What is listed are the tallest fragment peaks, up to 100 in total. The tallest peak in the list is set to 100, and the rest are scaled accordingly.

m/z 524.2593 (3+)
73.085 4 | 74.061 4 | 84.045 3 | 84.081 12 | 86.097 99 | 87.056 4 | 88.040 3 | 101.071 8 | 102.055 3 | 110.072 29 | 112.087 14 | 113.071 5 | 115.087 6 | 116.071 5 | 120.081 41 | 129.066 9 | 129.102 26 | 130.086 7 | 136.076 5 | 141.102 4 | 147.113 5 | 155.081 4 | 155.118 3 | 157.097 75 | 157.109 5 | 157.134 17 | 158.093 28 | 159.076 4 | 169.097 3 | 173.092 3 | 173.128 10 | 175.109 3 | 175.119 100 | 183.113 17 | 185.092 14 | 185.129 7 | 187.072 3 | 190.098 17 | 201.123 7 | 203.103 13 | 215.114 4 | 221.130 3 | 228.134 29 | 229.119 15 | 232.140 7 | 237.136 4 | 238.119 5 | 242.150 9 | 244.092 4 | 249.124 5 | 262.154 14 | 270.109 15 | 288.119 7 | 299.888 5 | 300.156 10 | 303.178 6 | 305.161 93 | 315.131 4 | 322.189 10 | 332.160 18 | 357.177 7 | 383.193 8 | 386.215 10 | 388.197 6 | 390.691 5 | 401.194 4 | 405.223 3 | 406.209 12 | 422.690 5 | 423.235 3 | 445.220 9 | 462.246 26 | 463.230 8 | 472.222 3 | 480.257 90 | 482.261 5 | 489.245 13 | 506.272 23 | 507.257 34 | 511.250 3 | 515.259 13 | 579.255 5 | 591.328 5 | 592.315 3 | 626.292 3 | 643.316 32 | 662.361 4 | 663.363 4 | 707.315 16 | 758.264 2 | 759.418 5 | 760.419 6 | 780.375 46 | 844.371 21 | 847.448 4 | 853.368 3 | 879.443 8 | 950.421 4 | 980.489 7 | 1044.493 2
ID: VGALDATVHQEM(ox)AGR
Reliability: 99%
Formula: C64H107N21O23S
Monoisotopic mass: 1569.7569 Da
Share of listed intensity explained: 49%
Bonds covered: 10 of 14
Measured neutral mass: 1569.756 Da
Peaks accounted for: {"imm. T": 74.06, "imm. E-H2O": 84.05, "imm. L/I": 86.10, "imm. D": 88.04, "imm. Q": 101.07, "imm. E": 102.06, "imm. H": 110.07, "imm. R-NH3": 112.09, "a2": 129.10, "b2": 157.10, "y1-H2O": 157.11, "y1-NH3": 158.09, "y1": 175.12, "y2-NH3": 215.11, "b3": 228.13, "y2": 232.14, "int GAL": 242.15, "int DAT-H2O": 270.11, "int DAT": 288.12, "int ALD": 300.16, "y3": 303.18, "int GALD": 357.18, "y4-CH4SO": 386.22, "y7-CH4SO++": 390.69, "y7++": 422.69, "y8++": 472.22, "y5-CH4SO": 515.26, "y5": 579.26, "b12-NH3++": 626.29, "y6-CH4SO": 643.32, "y6": 707.32, "y7-CH4SO": 780.38, "y7": 844.37, "y8-CH4SO": 879.44, "y9-CH4SO": 980.49, "y9": 1044.49}

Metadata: The sample comes from Spodoptera frugiperda. Experimental condition: extract: in-gel tryptic digest. The peptides result from digestion with trypsin. Source instrument: Q Exactive HF. These are deconvoluted peaks, so an ion of higher charge, the precursor included, can appear at its 1+ m/z.